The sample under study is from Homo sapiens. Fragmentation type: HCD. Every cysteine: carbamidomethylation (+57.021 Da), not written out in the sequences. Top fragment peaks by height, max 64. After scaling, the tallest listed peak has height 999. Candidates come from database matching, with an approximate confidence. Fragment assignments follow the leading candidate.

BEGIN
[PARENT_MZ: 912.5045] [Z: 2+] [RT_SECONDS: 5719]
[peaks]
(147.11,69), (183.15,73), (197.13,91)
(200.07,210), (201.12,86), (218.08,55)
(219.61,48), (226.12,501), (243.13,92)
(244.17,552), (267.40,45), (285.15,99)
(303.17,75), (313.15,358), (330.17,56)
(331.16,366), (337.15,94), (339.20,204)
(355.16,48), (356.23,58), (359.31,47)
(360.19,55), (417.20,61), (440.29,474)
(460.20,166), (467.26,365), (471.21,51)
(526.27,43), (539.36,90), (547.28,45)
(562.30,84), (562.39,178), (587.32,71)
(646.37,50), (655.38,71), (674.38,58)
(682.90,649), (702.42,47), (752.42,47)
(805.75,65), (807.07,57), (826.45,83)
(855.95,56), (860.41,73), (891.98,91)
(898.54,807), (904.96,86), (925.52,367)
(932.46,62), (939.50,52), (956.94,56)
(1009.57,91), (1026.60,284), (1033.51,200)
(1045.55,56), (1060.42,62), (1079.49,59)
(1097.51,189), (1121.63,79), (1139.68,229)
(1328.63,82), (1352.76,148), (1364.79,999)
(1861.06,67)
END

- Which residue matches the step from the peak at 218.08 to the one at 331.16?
  That is a gap of 113.08, so it matches leucine or isoleucine (L/I) (residue mass 113.08).

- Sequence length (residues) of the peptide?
  Number of residues: 16.

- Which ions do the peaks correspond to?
  147.11  y1 +K
244.17  y2 +P
440.29  y4 +PV
539.36  y5 +V
702.42  y6 +Y
898.54  y8 +PV
1026.60  y9 +Q
1139.68  y10 +I
1364.79  y12 +PQ
682.90  y12++
218.08  b2 +[+43.0058]-SS
331.16  b3 +L
460.20  b4 +E
1009.57  y9-NH3
674.38  y12-NH3++
200.07  b2-H2O
313.15  b3-H2O
303.17  a3
197.13  internal-PV
201.12  internal-SL
226.12  internal-PQ
243.13  internal-LE
330.17  internal-SLE
337.15  internal-EPQ-H2O
339.20  internal-PQI
355.16  internal-EPQ
360.19  internal-PVY
467.26  internal-PQIQ
655.38  internal-PVYVPV

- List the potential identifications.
  [+43.0058]-SSLEPQIQPVYVPVPK, 0.90

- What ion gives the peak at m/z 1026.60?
  Identity of m/z 1026.60: y9 - the last 9 residues (QPVYVPVPK), charge 1+.